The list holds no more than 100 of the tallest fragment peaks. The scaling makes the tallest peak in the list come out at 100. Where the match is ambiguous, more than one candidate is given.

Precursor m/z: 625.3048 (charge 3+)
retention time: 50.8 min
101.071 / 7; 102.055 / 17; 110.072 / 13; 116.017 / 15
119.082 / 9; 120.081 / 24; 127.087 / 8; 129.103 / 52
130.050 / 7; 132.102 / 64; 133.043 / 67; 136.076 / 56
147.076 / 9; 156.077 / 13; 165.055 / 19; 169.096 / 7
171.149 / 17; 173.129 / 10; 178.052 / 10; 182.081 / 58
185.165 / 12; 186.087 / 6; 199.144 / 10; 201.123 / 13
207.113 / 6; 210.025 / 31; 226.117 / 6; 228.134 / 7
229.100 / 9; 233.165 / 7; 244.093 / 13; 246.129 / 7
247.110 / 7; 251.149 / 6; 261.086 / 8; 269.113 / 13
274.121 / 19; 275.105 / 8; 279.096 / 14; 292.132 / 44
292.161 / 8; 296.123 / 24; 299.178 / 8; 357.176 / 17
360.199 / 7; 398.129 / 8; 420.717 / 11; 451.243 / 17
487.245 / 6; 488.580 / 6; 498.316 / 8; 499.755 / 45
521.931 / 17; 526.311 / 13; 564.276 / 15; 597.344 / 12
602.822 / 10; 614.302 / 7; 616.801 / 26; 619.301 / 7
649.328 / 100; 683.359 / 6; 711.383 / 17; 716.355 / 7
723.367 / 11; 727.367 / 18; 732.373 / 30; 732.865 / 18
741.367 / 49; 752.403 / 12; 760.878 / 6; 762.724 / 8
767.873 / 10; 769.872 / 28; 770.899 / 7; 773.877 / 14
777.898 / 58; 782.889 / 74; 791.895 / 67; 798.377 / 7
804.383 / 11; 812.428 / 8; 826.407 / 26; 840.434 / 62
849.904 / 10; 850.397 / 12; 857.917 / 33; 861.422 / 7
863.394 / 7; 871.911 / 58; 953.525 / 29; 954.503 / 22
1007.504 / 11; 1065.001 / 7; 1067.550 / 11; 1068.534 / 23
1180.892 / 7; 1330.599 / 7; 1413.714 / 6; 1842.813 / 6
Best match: VVEDQRRDELGPSTC(+57.02)L, almost certain, 99%
Modifications: carbamidomethylation on C15 | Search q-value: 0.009 | Protein: Cysteine-rich and transmembrane domain-containing protein 1 (CYSTM1, Q9H1C7) | Position in protein: 65-80 | Organism: Homo sapiens | Precursor neutral mass: 1872.893 Da | Residues whose order the peaks leave open: E3-D4, Q5-R6, R7-D8, L10-G11, P12-S13
Assignments: Imm-Q (101.071), Imm-E (102.055), y1+ (132.102), Imm-C(cam) (133.043), a2+ (171.149), b2+ (199.144), y2-H2O+ (274.121), y2+ (292.132), b8++ (499.755), b9++ (564.276), precursor-H2O+++ (619.301), b11++ (649.328), y12++ (716.355), b6+ (727.367), b13-H2O++ (732.373), b13-NH3++ (732.865), b13++ (741.367), b14-H2O++ (782.889), b14++ (791.895), b15-NH3++ (863.394), b15++ (871.911)

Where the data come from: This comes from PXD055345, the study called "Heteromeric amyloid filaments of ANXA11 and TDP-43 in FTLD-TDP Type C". Sample organism: Homo sapiens. Conditions of this sample: material: prefrontal cortex, sarkosyl-insoluble filament extract; clinical group: FTLD-TDP type C; extract: sarkosyl-insoluble, chymotrypsin digest; fraction: 1. Protease used: chymotrypsin. The fragmentation method was HCD, and the measurements were made on Q Exactive Plus.